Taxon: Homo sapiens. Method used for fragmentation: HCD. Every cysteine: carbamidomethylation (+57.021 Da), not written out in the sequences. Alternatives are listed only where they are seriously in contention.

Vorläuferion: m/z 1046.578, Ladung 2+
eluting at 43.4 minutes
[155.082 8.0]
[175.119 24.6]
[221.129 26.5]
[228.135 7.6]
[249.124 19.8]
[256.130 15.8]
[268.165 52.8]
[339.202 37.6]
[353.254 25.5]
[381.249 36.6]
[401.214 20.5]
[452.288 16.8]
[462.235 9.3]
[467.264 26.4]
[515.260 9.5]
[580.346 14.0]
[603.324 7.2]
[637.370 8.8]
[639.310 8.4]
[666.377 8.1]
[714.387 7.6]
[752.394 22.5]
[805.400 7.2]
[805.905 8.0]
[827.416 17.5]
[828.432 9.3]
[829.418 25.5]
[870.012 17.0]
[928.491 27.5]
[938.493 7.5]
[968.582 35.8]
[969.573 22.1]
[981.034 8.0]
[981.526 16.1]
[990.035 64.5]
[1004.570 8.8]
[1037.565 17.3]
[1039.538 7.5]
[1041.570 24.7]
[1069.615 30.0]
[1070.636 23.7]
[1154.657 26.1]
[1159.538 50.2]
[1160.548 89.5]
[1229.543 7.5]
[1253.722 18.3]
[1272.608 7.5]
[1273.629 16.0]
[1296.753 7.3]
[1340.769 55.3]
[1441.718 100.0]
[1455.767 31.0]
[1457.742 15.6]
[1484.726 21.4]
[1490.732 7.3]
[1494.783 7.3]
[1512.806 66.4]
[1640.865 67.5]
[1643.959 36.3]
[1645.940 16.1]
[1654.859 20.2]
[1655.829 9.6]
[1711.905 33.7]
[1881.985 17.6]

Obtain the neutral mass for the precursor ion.
A neutral mass of 2091.141 Da follows from (m/z − 1.00728) × 2.

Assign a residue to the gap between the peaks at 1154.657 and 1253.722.
Difference 99.065, in line with valine (V) (residue mass 99.068).

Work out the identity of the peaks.
155.082 internal PG, 175.119 y1+, 228.135 internal NL, 268.165 b3+, 339.202 internal PGLA, 353.254 a4+, 381.249 b4+, 401.214 y3+, 452.288 b5+, 467.264 internal PGLAGA, 515.260 y4+, 580.346 b7+, 637.370 b8+, 752.394 b9+, 829.418 y7+, 928.491 y8+, 938.493 b11+, 981.034 y20-H2O++, 981.526 y20-NH3++, 990.035 y20++, 1037.565 parent-H2O++, 1041.570 y9+, 1154.657 y10+, 1253.722 y11+, 1340.769 y12+, 1455.767 y13+, 1494.783 y14-H2O+, 1512.806 y14+, 1640.865 y16+, 1711.905 y17+, 1881.985 y19+

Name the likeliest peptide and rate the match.
IPGLAGAGN(+0.98)SVLLVSNLNPER (confidence 99%)